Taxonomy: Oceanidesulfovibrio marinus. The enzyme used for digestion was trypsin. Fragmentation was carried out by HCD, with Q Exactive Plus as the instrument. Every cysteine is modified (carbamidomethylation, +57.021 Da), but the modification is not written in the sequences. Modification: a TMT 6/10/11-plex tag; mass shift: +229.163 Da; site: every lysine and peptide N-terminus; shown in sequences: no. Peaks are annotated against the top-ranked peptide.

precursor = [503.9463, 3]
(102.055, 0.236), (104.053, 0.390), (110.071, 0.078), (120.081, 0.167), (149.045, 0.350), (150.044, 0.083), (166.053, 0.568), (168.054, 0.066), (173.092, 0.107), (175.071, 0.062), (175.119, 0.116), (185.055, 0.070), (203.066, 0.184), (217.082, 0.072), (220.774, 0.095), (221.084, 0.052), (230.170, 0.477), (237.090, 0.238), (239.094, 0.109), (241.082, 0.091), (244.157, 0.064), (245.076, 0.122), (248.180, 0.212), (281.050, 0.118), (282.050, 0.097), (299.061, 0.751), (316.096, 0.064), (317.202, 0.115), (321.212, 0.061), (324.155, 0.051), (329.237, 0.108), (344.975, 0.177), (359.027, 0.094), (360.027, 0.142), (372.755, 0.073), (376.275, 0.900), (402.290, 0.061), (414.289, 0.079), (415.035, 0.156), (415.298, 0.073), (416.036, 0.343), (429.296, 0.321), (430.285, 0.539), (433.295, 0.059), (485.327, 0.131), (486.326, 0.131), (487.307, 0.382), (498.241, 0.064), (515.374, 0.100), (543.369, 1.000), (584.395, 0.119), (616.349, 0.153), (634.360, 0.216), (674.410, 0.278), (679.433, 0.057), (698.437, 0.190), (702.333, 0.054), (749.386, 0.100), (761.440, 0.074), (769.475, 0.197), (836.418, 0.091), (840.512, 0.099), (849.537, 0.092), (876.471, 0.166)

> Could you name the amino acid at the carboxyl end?
Lysine, K.

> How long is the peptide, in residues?
Number of residues: 9.

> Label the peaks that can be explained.
102.055 (immonium E); 104.053 (immonium M); 230.170 (intact tag); 244.157 (y2-18^2+); 317.202 (b1); 376.275 (y1); 402.290 (a2); 430.285 (b2); 487.307 (y2-18); 515.374 (a3); 543.369 (b3); 616.349 (y3-18); 634.360 (y3); 674.410 (b4); 749.386 (y4); 761.440 (b5); 836.418 (y5); 876.471 (b6)

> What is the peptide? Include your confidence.
#1 SLIMSDEEK (secure)